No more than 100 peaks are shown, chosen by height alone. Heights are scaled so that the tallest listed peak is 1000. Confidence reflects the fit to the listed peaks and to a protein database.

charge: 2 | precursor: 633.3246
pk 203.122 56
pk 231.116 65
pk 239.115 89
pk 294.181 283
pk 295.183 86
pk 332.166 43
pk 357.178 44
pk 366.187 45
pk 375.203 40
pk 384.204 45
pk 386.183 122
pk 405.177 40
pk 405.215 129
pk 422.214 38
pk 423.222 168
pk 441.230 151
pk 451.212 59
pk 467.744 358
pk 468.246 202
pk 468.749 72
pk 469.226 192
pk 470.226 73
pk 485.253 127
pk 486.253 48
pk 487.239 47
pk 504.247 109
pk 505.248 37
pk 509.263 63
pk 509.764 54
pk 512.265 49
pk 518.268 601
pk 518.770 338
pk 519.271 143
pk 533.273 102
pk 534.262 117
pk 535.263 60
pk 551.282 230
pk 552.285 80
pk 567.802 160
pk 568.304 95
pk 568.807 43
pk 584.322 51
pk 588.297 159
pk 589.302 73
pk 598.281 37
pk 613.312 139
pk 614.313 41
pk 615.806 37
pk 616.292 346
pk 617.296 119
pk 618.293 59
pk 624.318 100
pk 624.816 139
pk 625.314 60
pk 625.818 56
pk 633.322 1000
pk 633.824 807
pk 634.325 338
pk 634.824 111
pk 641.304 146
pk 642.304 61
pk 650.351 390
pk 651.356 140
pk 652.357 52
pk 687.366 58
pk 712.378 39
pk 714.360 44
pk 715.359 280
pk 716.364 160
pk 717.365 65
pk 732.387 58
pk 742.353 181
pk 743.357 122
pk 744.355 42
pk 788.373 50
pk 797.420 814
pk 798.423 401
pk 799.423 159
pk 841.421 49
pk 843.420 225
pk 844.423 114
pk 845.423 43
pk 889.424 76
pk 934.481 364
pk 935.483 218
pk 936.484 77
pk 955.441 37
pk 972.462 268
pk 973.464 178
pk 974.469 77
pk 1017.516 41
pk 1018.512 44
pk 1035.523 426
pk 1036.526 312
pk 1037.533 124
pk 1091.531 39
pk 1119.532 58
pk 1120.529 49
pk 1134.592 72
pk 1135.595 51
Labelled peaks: 203.122 (a2) | 231.116 (b2) | 239.115 (TH internal) | 294.181 (y2) | 295.183 (y2 isotope) | 332.166 (b3) | 357.178 (VQE internal) | 375.203 (FVQ internal) | 384.204 (HFV internal) | 386.183 (THF internal) | 405.177 (QEF internal) | 405.215 (y3-H2O) | 422.214 (b7++) | 423.222 (y3) | 441.230 (a4) | 451.212 (b4-H2O) | 467.744 (y7++) | 468.246 (y7++ isotope) | 468.749 (y7++ 2nd isotope) | 469.226 (b4) | 470.226 (b4 isotope) | 485.253 (VTHF internal) | 486.253 (VTHF internal isotope) | 504.247 (FVQE internal) | 505.248 (FVQE internal isotope) | 509.263 (y8-H2O++) | 509.764 (y8-H2O++ isotope) | 512.265 (HFVQ internal) | 518.268 (y8++) | 518.770 (y8++ isotope) | 519.271 (y8++ 2nd isotope) | 533.273 (y4-H2O) | 534.262 (y4-NH3) | 535.263 (y4-NH3 isotope) | 551.282 (y4) | 552.285 (y4 isotope) | 567.802 (y9++) | 568.304 (y9++ isotope) | 568.807 (y9++ 2nd isotope) | 588.297 (a5) | 589.302 (a5 isotope) | 598.281 (b5-H2O) | 616.292 (b5) | 617.296 (b5 isotope) | 624.318 (parent-H2O++) | 624.816 (parent-NH3++) | 625.314 (parent-NH3++ isotope) | 625.818 (parent-NH3++ 2nd isotope) | 633.322 (parent++) | 633.824 (parent++ isotope) | 634.325 (parent++ 2nd isotope) | 634.824 (parent++ 3rd isotope) | 650.351 (y5) | 651.356 (y5 isotope) | 652.357 (y5 2nd isotope) | 687.366 (a6) | 715.359 (b6) | 716.364 (b6 isotope) | 717.365 (b6 2nd isotope) | 797.420 (y6) | 798.423 (y6 isotope) | 799.423 (y6 2nd isotope) | 843.420 (b7) | 844.423 (b7 isotope) | 845.423 (b7 2nd isotope) | 934.481 (y7) | 935.483 (y7 isotope) | 936.484 (y7 2nd isotope) | 955.441 (b8-NH3) | 972.462 (b8) | 973.464 (b8 isotope) | 974.469 (b8 2nd isotope) | 1017.516 (y8-H2O) | 1018.512 (y8-NH3) | 1035.523 (y8) | 1036.526 (y8 isotope) | 1037.533 (y8 2nd isotope) | 1091.531 (a9) | 1119.532 (b9) | 1120.529 (b9 isotope) | 1134.592 (y9) | 1135.595 (y9 isotope)
Candidate sequences:
* MVTHFVQEFK: 99%
Modifications: none
Monoisotopic mass: 1264.6274 Da
Precursor mass error: +5.7 ppm
Explained intensity: 91%
Backbone bonds with an ion: 9 of 9
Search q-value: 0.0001

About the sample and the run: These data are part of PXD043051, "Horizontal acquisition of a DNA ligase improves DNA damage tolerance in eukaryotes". Source organism: Adineta vaga. Recorded for this sample: material: whole animal soluble protein extract. Cleavage enzyme: trypsin. Spectra from timsTOF Pro.